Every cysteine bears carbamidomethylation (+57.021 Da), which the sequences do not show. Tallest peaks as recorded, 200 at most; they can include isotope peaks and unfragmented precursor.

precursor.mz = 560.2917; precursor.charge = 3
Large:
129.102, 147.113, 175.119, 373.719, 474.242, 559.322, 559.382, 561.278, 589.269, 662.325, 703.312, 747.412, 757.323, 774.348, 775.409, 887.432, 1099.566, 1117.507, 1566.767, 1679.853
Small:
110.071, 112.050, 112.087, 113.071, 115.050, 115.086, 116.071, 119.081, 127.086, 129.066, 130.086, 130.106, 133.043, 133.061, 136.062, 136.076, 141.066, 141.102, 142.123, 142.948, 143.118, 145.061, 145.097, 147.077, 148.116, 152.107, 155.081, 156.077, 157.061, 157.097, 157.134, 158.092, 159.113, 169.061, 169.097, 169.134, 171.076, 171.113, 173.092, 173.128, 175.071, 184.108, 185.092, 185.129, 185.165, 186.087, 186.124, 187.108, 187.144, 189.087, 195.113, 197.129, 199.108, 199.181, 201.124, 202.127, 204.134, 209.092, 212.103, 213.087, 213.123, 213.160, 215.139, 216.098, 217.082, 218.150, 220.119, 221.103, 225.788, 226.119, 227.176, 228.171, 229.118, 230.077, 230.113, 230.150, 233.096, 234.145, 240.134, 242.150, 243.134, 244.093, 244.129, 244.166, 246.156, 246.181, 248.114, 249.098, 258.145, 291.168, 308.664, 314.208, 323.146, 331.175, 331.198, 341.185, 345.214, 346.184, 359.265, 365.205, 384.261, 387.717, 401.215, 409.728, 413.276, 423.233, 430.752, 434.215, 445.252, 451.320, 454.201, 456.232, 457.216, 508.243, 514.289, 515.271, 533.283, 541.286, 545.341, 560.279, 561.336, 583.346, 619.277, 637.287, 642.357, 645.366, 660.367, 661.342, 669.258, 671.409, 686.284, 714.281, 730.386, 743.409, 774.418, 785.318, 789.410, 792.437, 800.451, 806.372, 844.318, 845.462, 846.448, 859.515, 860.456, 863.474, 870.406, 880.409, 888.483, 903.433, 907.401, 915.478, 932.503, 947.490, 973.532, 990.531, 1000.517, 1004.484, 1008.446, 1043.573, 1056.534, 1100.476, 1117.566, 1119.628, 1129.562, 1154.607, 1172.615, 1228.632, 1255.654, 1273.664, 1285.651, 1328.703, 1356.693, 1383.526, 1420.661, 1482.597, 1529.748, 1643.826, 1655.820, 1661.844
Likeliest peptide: QHGKVEIIANDQGNR
How sure: 99%
Error: -0.8 ppm | Backbone bonds with an ion: 11 of 14 | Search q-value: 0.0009 | Precursor neutral mass: 1677.853 Da | Cleavage: one end was not made by the enzyme
Marked peaks: y(1) 175.119, y(3) 346.184, y(4) 474.242, y(5) 589.269, y(6) 703.312, y(7) 774.348, y(8) 887.432, y(9) 1000.517, y(10) 1129.562, y(11) 1228.632, b(3) 323.146, b(7) 792.437, y(1)-17 158.092, y(4)-18 456.232, y(4)-17 457.216, y(6)-17 686.284, y(7)-17 757.323, y(8)-17 870.406, b(2)-18 248.114, b(2)-17 249.098, b(4)-17 434.215, b(5)-17 533.283, b(6)-18 661.342, b(6)-17 662.325, b(6)-18^2 331.175, b(7)-17 775.409, b(7)-18^2 387.717, int(IA-28) 157.134, int(IA) 185.129, int(AN) 186.087, int(GK) 186.124, int(II-28) 199.181, int(VE-28) 201.124, int(EI-28) 215.139, int(DQ-28) 216.098, int(II) 227.176, int(KV) 228.171, int(VE) 229.118, int(ND) 230.077, int(EI) 243.134, int(DQ) 244.093, imm. H 110.071, imm. R-17 112.087, int(VE-28) 13C 202.127

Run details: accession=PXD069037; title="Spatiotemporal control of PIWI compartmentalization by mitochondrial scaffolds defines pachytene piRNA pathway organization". Derived from Mus musculus. The digesting enzyme was trypsin. Spectra were acquired on Q Exactive. Peaks come from MaxQuant's processed lists, in which most multiply charged fragments are given as 1+.